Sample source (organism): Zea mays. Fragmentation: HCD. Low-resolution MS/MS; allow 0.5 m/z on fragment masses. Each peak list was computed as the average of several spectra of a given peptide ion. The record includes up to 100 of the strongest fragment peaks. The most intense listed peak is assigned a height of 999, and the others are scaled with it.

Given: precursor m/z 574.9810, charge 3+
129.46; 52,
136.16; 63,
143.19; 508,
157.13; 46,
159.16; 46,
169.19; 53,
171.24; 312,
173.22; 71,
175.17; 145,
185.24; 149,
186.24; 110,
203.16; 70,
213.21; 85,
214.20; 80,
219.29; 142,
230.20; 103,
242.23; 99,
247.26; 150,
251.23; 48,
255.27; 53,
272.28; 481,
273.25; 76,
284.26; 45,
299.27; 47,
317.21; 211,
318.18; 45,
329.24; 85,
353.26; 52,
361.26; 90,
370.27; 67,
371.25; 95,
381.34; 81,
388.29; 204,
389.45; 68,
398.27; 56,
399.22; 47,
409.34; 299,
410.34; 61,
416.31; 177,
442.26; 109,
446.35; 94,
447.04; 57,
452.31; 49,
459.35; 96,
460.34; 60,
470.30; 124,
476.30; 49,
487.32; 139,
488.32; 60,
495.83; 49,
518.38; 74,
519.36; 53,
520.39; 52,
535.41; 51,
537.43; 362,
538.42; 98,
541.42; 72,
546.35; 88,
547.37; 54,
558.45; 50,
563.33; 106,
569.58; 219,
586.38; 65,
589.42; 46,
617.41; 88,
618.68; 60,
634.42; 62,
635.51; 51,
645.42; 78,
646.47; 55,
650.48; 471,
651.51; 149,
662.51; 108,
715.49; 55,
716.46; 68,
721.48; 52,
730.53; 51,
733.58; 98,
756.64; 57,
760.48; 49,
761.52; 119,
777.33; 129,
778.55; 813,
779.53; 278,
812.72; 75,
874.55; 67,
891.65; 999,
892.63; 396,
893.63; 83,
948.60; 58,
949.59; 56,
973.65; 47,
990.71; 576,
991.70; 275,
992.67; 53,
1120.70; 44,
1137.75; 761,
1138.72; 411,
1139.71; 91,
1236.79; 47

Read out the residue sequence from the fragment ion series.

The neutral mass is 1721.921 Da for the 3+ precursor at m/z 574.9810.

y series, C-terminal end first, starting from the mass of water plus a proton (19.018):
y1 175.17: +156.15 = R
y2 272.28: +97.11 = P
y3 409.34: +137.06 = H
y4 537.43: +128.09 = K/Q
y5 650.48: +113.05 = L/I
y6 778.55: +128.07 = K/Q
y7 891.65: +113.10 = L/I
y8 990.71: +99.06 = V
y9 1137.75: +147.04 = F
y10 1236.79: +99.04 = V
MH+ exceeds the last y ion by 486.14, corresponding to a gap that this step does not resolve

b fragments, read from the N-terminus, starting with one proton (1.007):
b2 171.24: +170.23 = possibly A + V, or G + L/I (order not shown)
b? 487.32: +316.08 = a gap that this step does not resolve
b? 586.38: +99.06 = V

So far the sequence reads {170.23}{316.08}VFVL(K/Q)L(K/Q)HPR, with masses in place of the unread parts. Leu and Ile weigh the same, so both are written L.

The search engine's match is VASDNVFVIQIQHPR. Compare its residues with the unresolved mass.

- VA: calculated 170.106, observed 170.23
- SDN: calculated 316.102, observed 316.08
Whole peptide: calculated 1721.921 Da, measured 1721.921.

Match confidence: 99%
Peak identities: 175.17 y1, 272.28 y2, 409.34 y3, 537.43 y4, 650.48 y5, 778.55 y6, 891.65 y7, 446.35 y7^2, 990.71 y8, 495.83 y8^2, 1137.75 y9, 569.58 y9^2, 1236.79 y10, 777.33 y13^2, 812.72 y14^2, 171.24 b2, 487.32 b5, 586.38 b6, 255.27 y2-NH3, 760.48 y6-H2O, 761.52 y6-NH3, 874.55 y7-NH3, 973.65 y8-NH3, 1120.70 y9-NH3, 470.30 b5-NH3, 716.46 b7-NH3, 143.19 a2, 230.20 a3, 459.35 a5, 733.58 y12^2 or b7, 410.34 y3 iso1, 488.32 b5 iso1, 538.42 y4 iso1, 651.51 y5 iso1, 779.53 y6 iso1, 892.63 y7 iso1, 991.70 y8 iso1, 1138.72 y9 iso1